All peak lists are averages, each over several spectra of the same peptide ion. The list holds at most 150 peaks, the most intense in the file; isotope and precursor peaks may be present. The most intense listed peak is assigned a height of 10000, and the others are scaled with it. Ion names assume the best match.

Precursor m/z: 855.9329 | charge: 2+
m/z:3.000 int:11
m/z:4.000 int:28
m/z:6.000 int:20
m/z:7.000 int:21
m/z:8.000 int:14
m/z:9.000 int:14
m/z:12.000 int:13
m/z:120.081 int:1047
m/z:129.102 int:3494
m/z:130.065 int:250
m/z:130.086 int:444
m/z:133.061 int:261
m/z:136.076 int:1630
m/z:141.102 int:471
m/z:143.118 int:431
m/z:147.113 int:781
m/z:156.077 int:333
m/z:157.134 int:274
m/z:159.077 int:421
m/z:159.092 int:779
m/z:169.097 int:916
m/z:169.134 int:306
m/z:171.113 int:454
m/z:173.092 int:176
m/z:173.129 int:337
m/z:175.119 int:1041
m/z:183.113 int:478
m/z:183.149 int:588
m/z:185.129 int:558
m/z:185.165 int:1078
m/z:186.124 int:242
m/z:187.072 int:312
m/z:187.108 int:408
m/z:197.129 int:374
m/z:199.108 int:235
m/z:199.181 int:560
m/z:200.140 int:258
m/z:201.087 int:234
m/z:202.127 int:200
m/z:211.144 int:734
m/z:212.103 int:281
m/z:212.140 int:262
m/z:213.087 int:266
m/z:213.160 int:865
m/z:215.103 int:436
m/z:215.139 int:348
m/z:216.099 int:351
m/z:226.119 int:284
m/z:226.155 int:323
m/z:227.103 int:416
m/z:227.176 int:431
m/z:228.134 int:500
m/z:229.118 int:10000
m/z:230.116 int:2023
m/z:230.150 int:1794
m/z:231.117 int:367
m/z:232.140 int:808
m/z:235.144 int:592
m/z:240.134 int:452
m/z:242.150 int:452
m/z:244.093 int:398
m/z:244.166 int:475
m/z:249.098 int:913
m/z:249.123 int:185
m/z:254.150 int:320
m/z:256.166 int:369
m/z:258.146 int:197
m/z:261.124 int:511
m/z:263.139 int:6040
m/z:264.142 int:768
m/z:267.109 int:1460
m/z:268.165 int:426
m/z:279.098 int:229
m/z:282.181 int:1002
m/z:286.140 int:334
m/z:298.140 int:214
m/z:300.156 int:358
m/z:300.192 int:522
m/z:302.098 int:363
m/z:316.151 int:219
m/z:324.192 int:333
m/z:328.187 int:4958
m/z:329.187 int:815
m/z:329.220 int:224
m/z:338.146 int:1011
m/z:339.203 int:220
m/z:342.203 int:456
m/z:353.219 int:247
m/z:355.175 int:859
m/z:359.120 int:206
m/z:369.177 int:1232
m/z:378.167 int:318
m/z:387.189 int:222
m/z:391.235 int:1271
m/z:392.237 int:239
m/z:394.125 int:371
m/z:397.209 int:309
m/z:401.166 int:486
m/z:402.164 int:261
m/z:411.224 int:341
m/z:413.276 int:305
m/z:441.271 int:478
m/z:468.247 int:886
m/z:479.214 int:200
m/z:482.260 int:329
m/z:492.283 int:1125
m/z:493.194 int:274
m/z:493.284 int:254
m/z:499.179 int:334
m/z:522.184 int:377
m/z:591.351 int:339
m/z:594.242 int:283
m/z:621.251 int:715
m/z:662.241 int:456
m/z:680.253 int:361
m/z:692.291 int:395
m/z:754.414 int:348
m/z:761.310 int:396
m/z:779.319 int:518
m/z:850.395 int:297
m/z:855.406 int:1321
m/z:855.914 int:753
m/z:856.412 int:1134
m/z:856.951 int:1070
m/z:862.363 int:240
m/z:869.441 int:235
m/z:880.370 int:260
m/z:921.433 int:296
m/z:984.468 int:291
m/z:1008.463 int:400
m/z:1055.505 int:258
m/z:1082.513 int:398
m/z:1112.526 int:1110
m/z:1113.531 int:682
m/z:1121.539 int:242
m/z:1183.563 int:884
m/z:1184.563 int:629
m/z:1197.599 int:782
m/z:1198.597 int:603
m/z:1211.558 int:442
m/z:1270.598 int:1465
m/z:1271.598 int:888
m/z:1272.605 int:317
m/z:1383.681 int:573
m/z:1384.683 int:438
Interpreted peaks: 263.14 [y2+ +PF] | 391.24 [y3+ +K] | 492.28 [y4+ +T] | 591.35 [y5+ +V] | 754.41 [y6+ +Y] | 869.44 [y7+ +D] | 984.47 [y8+ +D] | 1055.51 [y9+ +A] | 1112.53 [y10+ +G] | 1183.56 [y11+ +A] | 1270.60 [y12+ +S] | 1383.68 [y13+ +L] | 229.12 [b2+ +VE] | 328.19 [b3+ +V] | 441.27 [b4+ +L] | 300.19 [a3+] | 413.28 [a4+] | 159.08 [int. SA] | 185.17 [int. VL-CO] | 187.07 [int. AD] | 212.14 [int. TK-H2O] | 213.16 [int. VL] | 216.10 [int. SAG] | 226.16 [int. KP] | 230.15 [int. TK] | 244.09 [int. GAD] | 279.10 [int. DY] | 302.10 [int. ADD] | 324.19 [int. EVL-H2O] | 329.19 [int. LSAG] | 329.22 [int. VTK] | 342.20 [int. EVL] | 359.12 [int. GADD] | 378.17 [int. DYV] | 394.13 [int. DDY] | 479.21 [int. DYVT] | 493.19 [int. DDYV] | 120.08 [F immonium] | 136.08 [Y immonium] | 264.14 [y2+ iso1] | 392.24 [y3+ iso1] | 493.28 [y4+ iso1] | 1113.53 [y10+ iso1] | 1184.56 [y11+ iso1] | 1271.60 [y12+ iso1] | 1272.61 [y12+ iso2] | 1384.68 [y13+ iso1]
Peptide call: VEVLSAGADDYVTKPF (near certain)
Modified residues: none; Elemental formula: C78H119N17O26; Cleavages seen: 13 of 15; Protein: Transcriptional regulatory protein PhoP (phoP, P23836)

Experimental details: The sample comes from Escherichia coli. The method of fragmentation was HCD.